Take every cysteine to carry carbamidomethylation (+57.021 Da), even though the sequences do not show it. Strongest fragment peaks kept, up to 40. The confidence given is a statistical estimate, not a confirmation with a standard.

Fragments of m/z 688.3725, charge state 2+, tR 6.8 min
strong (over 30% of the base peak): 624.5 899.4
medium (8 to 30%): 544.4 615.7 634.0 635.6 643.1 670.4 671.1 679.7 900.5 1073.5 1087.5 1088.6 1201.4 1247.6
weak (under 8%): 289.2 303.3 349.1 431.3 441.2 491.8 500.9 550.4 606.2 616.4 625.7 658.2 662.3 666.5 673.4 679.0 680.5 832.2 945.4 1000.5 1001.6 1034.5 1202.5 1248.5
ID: KCSTPEEIKKR, firm, 99%
Mods: only the fixed ones
Elemental formula: C57H102N18O19S
Theoretical neutral mass: 1374.7289 Da
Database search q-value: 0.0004
Precursor neutral mass: 1374.730 Da
Peaks accounted for: 624.5 (y(10) 2+); 899.4 (y(7)); 1087.5 (y(9)); 900.5 (y(7) isotope); 1247.6 (y(10)); 544.4 (y(4) or y(9) 2+); 1088.6 (y(9) isotope); 1073.5 (b(9)); 1000.5 (y(8)); 673.4 (y(5)); 500.9 (y(8) 2+); 1001.6 (y(8) isotope); 431.3 (y(3)); 1248.5 (y(10) isotope); 832.2 (b(7)); 303.3 (y(2)); 945.4 (b(8)); 491.8 (y(8)-H2O 2+); 441.2 (y(7)-H2O 2+); 289.2 (b(2))

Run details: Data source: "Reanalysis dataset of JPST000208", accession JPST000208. Organism of origin: Homo sapiens. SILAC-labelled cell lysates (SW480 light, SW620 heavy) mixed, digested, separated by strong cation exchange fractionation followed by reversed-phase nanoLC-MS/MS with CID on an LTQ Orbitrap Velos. Sample conditions: material: cultured cells; health: colorectal cancer; mixed cell lines: SW480 (non-metastatic) and SW620 (metastatic). Protease: trypsin. Mass spectrometer used: LTQ Orbitrap Velos. Fragments were measured at unit resolution, so match them within 0.5 m/z.